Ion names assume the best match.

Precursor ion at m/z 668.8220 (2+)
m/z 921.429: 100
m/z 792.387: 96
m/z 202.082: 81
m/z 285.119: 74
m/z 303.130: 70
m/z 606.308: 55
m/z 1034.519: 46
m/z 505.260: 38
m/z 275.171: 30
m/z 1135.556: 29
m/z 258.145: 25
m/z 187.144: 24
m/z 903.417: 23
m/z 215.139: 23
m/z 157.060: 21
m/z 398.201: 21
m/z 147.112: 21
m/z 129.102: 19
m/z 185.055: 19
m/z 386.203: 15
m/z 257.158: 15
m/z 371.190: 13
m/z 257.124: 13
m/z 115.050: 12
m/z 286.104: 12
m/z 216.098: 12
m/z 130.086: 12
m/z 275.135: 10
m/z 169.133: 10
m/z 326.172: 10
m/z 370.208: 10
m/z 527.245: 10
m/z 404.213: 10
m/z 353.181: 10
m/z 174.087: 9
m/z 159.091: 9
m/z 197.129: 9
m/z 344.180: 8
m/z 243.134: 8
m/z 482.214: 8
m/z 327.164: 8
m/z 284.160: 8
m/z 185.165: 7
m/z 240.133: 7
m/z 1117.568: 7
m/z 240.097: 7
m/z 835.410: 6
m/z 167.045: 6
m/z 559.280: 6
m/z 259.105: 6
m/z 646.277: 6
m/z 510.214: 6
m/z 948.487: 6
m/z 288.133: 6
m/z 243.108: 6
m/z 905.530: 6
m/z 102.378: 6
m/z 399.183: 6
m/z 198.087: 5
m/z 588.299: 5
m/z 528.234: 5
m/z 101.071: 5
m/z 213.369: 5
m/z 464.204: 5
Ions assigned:
101.071: imm Q
129.102: y1-H2O
130.086: y1-NH3
147.112: y1
159.091: imm W
174.087: a2
185.055: b2-NH3
187.144: internal TL-CO
197.129: internal TL-H2O
198.087: internal NT-H2O
202.082: b2
215.139: internal TL
216.098: internal NT
243.134: internal LE
257.158: y2-H2O
258.145: y2-NH3
275.135: a3
275.171: y2
285.119: b3-H2O
286.104: b3-NH3
288.133: internal WT
303.130: b3
326.172: internal TLE-H2O
344.180: internal TLE
386.203: y3-H2O
398.201: b4-H2O
399.183: b4-NH3
404.213: y3
505.260: y4
527.245: b5-H2O
528.234: b5-NH3
559.280: y9-H2O²⁺
588.299: y5-H2O
606.308: y5
792.387: y6
903.417: y7-H2O
921.429: y7
1034.519: y8
1135.556: y9
Best match: SNTLEWTTEQK - high
Error: -0.9 ppm | Matched intensity: 83% | Cleavages seen: 9 of 10 | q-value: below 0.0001 | Observed mass: 1335.629 Da | Stretches of unproven order: S1-N2

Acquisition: Species: Maribacter sp. MAR_2009_72. Digestion protease: trypsin. Spectra from Q Exactive HF, fragmentation method HCD.